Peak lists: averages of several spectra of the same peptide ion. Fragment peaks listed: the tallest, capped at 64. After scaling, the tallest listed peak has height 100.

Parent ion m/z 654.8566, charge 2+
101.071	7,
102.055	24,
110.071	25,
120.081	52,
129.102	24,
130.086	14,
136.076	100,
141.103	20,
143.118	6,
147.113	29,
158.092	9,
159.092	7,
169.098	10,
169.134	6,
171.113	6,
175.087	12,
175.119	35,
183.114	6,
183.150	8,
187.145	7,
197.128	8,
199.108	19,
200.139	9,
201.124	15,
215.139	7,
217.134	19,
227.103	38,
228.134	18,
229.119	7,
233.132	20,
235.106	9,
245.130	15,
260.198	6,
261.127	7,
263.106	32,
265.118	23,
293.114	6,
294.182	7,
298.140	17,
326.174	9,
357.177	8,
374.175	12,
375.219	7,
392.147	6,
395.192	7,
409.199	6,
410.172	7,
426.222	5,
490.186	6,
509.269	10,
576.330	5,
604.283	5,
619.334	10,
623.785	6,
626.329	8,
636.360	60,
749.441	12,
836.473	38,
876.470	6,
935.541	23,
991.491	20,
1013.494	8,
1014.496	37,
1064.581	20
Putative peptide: FPEVSLPLHGGR, confident, 99%
Modified residues: none
Elemental formula: C60H93N17O16
Calculated mass: 1307.6986 Da
Cleavages seen: 7 of 11
Protein match: D-3-phosphoglycerate dehydrogenase (serA, P0A9T0)
Identified fragments:
101.071	7 <?>,
102.055	24 <E immonium>,
110.071	25 <H immonium>,
120.081	52 <F immonium>,
129.102	24 <?>,
130.086	14 <?>,
136.076	100 <?>,
141.103	20 <?>,
143.118	6 <?>,
147.113	29 <?>,
158.092	9 <y1-NH3>,
159.092	7 <?>,
169.098	10 <?>,
169.134	6 <?>,
171.113	6 <?>,
175.087	12 <?>,
175.119	35 <y1>,
183.114	6 <?>,
183.150	8 <?>,
187.145	7 <?>,
197.128	8 <?>,
199.108	19 <?>,
200.139	9 <?>,
201.124	15 <?>,
215.139	7 <?>,
217.134	19 <a2>,
227.103	38 <?>,
228.134	18 <?>,
229.119	7 <?>,
233.132	20 <?>,
235.106	9 <?>,
245.130	15 <b2>,
260.198	6 <?>,
261.127	7 <?>,
263.106	32 <?>,
265.118	23 <?>,
293.114	6 <?>,
294.182	7 <?>,
298.140	17 <?>,
326.174	9 <int. PEV>,
357.177	8 <?>,
374.175	12 <b3>,
375.219	7 <y7++>,
392.147	6 <?>,
395.192	7 <?>,
409.199	6 <y4-NH3>,
410.172	7 <?>,
426.222	5 <y4>,
490.186	6 <?>,
509.269	10 <?>,
576.330	5 <?>,
604.283	5 <?>,
619.334	10 <y6-NH3>,
623.785	6 <?>,
626.329	8 <?>,
636.360	60 <y6>,
749.441	12 <y7>,
836.473	38 <y8>,
876.470	6 <?>,
935.541	23 <y9>,
991.491	20 <?>,
1013.494	8 <?>,
1014.496	37 <?>,
1064.581	20 <y10>

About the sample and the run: The sample under study is from Escherichia coli. Fragment ions were generated by HCD.